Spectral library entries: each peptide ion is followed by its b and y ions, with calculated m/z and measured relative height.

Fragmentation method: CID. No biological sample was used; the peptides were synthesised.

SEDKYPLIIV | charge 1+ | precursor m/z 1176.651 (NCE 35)
	457.338 : 3 <y4>
	460.204 : 28 <b4>
	554.391 : 42 <y5>
	623.267 : 80 <b5>
	717.455 : 13 <y6>
	720.320 : 5 <b6>
	833.404 : 22 <b7>
	845.549 : 6 <y7>
	946.488 : 100 <b8>
	960.576 : 10 <y8>
	1059.572 : 40 <b9>

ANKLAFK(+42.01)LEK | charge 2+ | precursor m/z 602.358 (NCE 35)
	186.087 : 1 <b2>
	276.155 : 6 <y2>
	314.182 : 9 <b3>
	389.239 : 13 <y3>
	427.266 : 33 <b4>
	445.771 : 2 <y7++>
	464.784 : 2 <b8++>
	498.303 : 21 <b5>
	509.818 : 54 <y8++>
	529.306 : 2 <b9++>
	559.345 : 24 <y4>
	566.840 : 6 <y9++>
	645.372 : 13 <b6>
	706.413 : 48 <y5>
	777.451 : 100 <y6>
	815.477 : 12 <b7>
	890.535 : 92 <y7>
	928.561 : 14 <b8>
	1018.630 : 8 <y8>
	1057.604 : 27 <b9>

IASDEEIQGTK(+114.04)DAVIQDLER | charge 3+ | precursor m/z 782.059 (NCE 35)
	272.160 : 2 <b3>
	304.162 : 7 <y2>
	330.669 : 2 <y5++>
	387.187 : 13 <b4>
	417.246 : 13 <y3>
	436.745 : 3 <y7++>
	472.264 : 2 <y8++>
	516.230 : 11 <b5>
	529.777 : 7 <y9++>
	532.273 : 41 <y4>
	643.815 : 10 <b11++>
	645.273 : 29 <b6>
	650.846 : 24 <y10++>
	660.331 : 83 <y5>
	701.370 : 27 <y11++>
	729.881 : 55 <y12++>
	736.847 : 7 <b13++>
	758.357 : 34 <b7>
	773.415 : 98 <y6>
	786.381 : 9 <b14++>
	793.910 : 6 <y13++>
	842.923 : 9 <b15++>
	850.452 : 37 <y14++>
	872.484 : 55 <y7>
	886.415 : 40 <b8>
	906.952 : 8 <b16++>
	914.974 : 15 <y15++>
	943.521 : 28 <y8>
	964.466 : 3 <b17++>
	979.495 : 23 <y16++>
	1021.008 : 6 <b18++>
	1037.008 : 15 <y17++>
	1044.484 : 12 <b10>
	1058.548 : 29 <y9>
	1080.524 : 100 <y18++>
	1085.529 : 10 <b19++>
	1116.043 : 17 <y19++>
	1286.622 : 1 <b11>
	1300.686 : 2 <y10>
	1401.733 : 1 <y11>
	1458.755 : 3 <y12>
	1472.686 : 1 <b13>
	1571.755 : 3 <b14>

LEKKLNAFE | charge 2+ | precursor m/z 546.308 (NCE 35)
	243.134 : 42 <b2>
	295.129 : 40 <y2>
	366.166 : 6 <y3>
	371.229 : 5 <b3>
	399.248 : 8 <b7++>
	425.245 : 92 <y7++>
	472.782 : 100 <b8++>
	480.209 : 8 <y4>
	489.766 : 27 <y8++>
	499.324 : 7 <b4>
	593.293 : 7 <y5>
	612.408 : 21 <b5>
	721.388 : 39 <y6>
	726.451 : 21 <b6>
	797.488 : 33 <b7>
	849.483 : 94 <y7>
	944.556 : 18 <b8>
	978.525 : 6 <y8>

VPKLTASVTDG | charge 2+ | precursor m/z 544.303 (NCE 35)
	191.066 : 7 <y2>
	197.128 : 2 <b2>
	292.114 : 18 <y3>
	325.223 : 4 <b3>
	391.182 : 9 <y4>
	398.750 : 4 <b8++>
	438.307 : 6 <b4>
	449.274 : 8 <b9++>
	478.214 : 6 <y5>
	494.769 : 48 <y10++>
	506.787 : 100 <b10++>
	539.355 : 4 <b5>
	610.392 : 12 <b6>
	650.299 : 3 <y7>
	697.424 : 11 <b7>
	763.383 : 5 <y8>
	796.493 : 45 <b8>
	891.478 : 8 <y9>
	897.540 : 25 <b9>
	988.531 : 6 <y10>

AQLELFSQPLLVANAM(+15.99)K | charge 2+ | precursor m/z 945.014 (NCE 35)
	294.148 : 1 <y2>
	313.187 : 1 <b3>
	365.185 : 1 <y3>
	442.230 : 2 <b4>
	479.228 : 8 <y4>
	550.265 : 23 <y5>
	555.314 : 6 <b5>
	649.334 : 23 <y6>
	702.382 : 14 <b6>
	762.418 : 10 <y7>
	788.924 : 2 <y14++>
	789.414 : 9 <b7>
	845.466 : 5 <y15++>
	875.502 : 1 <y8>
	917.473 : 45 <b8>
	972.555 : 100 <y9>
	1100.613 : 18 <y10>
	1127.609 : 4 <b10>
	1187.645 : 38 <y11>
	1240.694 : 15 <b11>
	1334.714 : 25 <y12>
	1339.762 : 19 <b12>
	1410.799 : 8 <b13>
	1447.798 : 9 <y13>
	1524.842 : 2 <b14>
	1576.840 : 3 <y14>
	1595.879 : 2 <b15>
	1689.924 : 1 <y15>
	1742.915 : 2 <b16>

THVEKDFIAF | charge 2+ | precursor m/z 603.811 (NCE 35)
	237.123 : 17 <y2>
	239.114 : 39 <b2>
	338.182 : 21 <b3>
	350.207 : 1 <y3>
	429.211 : 3 <b7++>
	435.224 : 2 <y7++>
	467.225 : 13 <b4>
	484.758 : 3 <y8++>
	485.753 : 24 <b8++>
	497.276 : 2 <y4>
	521.272 : 100 <b9++>
	553.287 : 17 <y9++>
	595.320 : 10 <b5>
	710.347 : 6 <b6>
	740.398 : 6 <y6>
	857.415 : 9 <b7>
	869.440 : 28 <y7>
	968.509 : 67 <y8>
	970.499 : 46 <b8>
	1041.536 : 11 <b9>